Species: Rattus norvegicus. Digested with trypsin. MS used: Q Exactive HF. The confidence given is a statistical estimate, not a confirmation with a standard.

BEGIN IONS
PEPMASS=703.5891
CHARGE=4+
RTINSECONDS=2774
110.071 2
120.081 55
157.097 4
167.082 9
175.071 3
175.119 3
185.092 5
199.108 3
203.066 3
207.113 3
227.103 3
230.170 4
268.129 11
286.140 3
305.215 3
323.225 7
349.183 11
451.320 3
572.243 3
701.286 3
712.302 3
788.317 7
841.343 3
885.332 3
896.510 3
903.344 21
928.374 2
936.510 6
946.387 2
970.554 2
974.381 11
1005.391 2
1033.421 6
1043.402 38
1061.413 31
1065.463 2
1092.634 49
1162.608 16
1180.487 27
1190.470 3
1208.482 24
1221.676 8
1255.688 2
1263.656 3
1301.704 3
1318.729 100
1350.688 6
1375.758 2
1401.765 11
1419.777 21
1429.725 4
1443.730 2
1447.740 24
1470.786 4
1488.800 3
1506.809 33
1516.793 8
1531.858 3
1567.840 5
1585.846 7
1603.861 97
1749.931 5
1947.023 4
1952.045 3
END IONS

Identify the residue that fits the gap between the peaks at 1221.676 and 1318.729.
The residue matching the gap of 97.053 is proline (P), residue mass 97.053.

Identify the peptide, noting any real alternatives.
DSEGRNEDASFPSTPEPVK[TMTpro]DSSR [firm, 99%]

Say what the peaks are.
{"F immonium": 120.08, "internal PS-CO": 157.10, "internal PS-H2O": 167.08, "a(2)+": 175.07, "y(1)+": 175.12, "internal PS": 185.09, "internal TP": 199.11, "b(2)+": 203.07, "internal PE": 227.10, "internal PST-H2O": 268.13, "internal PST": 286.14, "tag ion": 305.22, "y(3)+": 349.18, "b(7)+": 788.32, "b(8)-H2O+": 885.33, "y(5)+": 896.51, "b(8)+": 903.34, "a(9)+": 946.39, "internal PEPVK[TMTpro]D": 970.55, "b(9)+": 974.38, "a(10)+": 1033.42, "b(10)-H2O+": 1043.40, "b(10)+": 1061.41, "y(7)+": 1092.63, "a(11)+": 1180.49, "b(11)-H2O+": 1190.47, "b(11)+": 1208.48, "y(8)+": 1221.68, "y(9)-NH3+": 1301.70, "y(9)+": 1318.73, "y(10)-H2O+": 1401.77, "y(10)+": 1419.78, "y(11)-H2O+": 1488.80, "y(11)+": 1506.81, "y(12)-H2O+": 1585.85, "y(12)+": 1603.86}